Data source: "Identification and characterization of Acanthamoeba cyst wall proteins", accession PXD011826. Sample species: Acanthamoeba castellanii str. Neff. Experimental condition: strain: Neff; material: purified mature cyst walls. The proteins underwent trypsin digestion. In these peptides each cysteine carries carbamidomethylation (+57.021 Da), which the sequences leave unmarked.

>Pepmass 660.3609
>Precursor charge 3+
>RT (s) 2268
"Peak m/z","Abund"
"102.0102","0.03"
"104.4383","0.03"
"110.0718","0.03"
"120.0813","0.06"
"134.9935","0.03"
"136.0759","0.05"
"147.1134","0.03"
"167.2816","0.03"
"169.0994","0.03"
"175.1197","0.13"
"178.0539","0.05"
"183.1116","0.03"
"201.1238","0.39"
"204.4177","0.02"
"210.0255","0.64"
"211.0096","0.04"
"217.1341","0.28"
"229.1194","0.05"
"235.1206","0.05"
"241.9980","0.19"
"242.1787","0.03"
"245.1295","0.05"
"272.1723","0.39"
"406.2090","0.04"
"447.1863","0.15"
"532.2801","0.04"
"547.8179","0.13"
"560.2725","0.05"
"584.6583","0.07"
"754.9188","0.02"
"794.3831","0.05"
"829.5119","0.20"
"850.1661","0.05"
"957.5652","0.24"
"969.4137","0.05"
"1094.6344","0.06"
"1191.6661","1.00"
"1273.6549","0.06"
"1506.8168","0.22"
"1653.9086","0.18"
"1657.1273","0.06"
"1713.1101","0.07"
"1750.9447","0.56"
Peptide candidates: {"DLPFSDIPHQSLLELVR": "99%"}
Mods: none; Monoisotopic mass: 1978.0524 Da; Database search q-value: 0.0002; Species: Acanthamoeba castellanii; Precursor neutral mass: 1978.061 Da; Order not fixed by the main ion series: D1-L2, D6-I7, S11-V16
Peak annotations: 110.0718 immonium H | 120.0813 immonium F | 175.1197 y1 | 201.1238 a2 | 217.1341 internal-PF-CO | 229.1194 b2 | 235.1206 internal-PH | 245.1295 internal-PF | 447.1863 internal-PFSD | 547.8179 y9^2 | 560.2725 b5 | 829.5119 y7 | 957.5652 y8 | 1094.6344 y9 | 1191.6661 y10 | 1506.8168 y13 | 1653.9086 y14 | 1750.9447 y15